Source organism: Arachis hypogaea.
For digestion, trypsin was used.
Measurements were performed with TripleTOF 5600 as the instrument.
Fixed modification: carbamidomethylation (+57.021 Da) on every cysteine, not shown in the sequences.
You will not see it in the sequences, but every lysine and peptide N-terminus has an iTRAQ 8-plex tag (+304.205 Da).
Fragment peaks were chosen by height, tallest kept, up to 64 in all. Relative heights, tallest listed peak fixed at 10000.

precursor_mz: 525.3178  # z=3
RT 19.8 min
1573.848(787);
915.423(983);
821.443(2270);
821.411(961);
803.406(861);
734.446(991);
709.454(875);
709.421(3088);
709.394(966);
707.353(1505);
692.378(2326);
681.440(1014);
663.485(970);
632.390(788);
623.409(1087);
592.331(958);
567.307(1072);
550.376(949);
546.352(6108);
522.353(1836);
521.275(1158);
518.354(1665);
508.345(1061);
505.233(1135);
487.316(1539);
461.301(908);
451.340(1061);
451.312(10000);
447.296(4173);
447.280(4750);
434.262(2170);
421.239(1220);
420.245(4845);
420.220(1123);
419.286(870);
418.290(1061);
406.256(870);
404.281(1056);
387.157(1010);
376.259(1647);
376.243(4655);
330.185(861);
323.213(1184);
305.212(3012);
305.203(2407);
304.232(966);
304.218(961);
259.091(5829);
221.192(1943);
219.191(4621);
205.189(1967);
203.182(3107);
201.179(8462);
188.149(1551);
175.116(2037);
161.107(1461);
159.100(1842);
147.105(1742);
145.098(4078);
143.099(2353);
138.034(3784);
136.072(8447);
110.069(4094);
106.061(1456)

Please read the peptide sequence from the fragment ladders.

The precursor appears at m/z 525.3178 with charge 3+; its neutral mass is 1572.932 Da.

The y ladder begins at 19.018 (water plus a proton) and is read from the C-terminus:
y1 451.312: +432.294 = K(+304.21)
y2 522.353: +71.041 = A
y3 623.409: +101.056 = T
Intact peptide (MH+) less the final y ion: 950.53 = a gap (residues unknown)

b series | from N-terminus | start H+ (1.007):
b1 376.243: +375.236 = A with the terminal +304.21
b2 447.280: +71.037 = A
b3 546.352: +99.072 = V
b4 709.421: +163.069 = Y

b 709.421 plus y 623.409 differs from the neutral mass plus two protons by 242.12 = a gap (could be E + L/I, or N + Q, in either order)

The steps fix AAVY(242.12 Da)TAK, where a mass stands for residues that they leave open.

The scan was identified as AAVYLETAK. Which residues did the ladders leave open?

- LE: calculated 242.127, observed 242.12
The whole peptide comes to 1572.934 Da, against 1572.932 measured.

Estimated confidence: 99%
Annotation: y1 (451.31), Y immonium (136.07), b3 (546.35), b2 (447.28), b1 (376.24), b4 (709.42), whole tag (305.21), y2 (522.35), a3 (518.35), y3 (623.41), y4-H2O (734.45), a2 (419.29)